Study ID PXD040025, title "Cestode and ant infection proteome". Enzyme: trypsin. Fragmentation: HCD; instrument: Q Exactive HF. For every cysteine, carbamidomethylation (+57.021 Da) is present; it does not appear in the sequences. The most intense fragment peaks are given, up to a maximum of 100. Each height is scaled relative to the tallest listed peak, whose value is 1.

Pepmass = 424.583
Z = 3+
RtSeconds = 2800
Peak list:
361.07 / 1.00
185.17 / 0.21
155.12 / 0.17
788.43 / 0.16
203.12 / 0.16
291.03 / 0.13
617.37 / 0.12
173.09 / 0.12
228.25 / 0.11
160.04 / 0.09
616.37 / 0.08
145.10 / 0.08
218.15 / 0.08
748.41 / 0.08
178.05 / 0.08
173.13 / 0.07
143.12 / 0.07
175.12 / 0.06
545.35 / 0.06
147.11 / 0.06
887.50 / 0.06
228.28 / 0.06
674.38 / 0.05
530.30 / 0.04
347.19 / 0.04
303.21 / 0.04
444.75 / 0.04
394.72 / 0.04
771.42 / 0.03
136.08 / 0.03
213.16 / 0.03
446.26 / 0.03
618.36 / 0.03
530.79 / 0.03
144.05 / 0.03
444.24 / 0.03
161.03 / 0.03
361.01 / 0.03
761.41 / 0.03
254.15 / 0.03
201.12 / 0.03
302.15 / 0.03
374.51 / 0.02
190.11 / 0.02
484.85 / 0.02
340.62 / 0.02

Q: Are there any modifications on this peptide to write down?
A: None to report.

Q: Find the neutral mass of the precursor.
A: Neutral mass = 3 × (m/z − 1.00728) = 1270.727 Da.

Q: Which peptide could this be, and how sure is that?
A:
* LVTAVNEIEKR - near certain, 99%

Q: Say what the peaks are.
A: y1 175.12, a2 185.17, b2 213.16, y2 303.21, y6²⁺ 394.72, y9²⁺ 530.30, y4 545.35, y5 674.38, y6 788.43, y7 887.50

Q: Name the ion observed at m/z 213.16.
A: The peak at m/z 213.16 comes from b2, that is, the first 2 residues (LV), charge 1+.

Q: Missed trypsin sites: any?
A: Total missed: 1 (after K10).

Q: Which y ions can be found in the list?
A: y1, y2, y4, y5, y6, y7 and y9.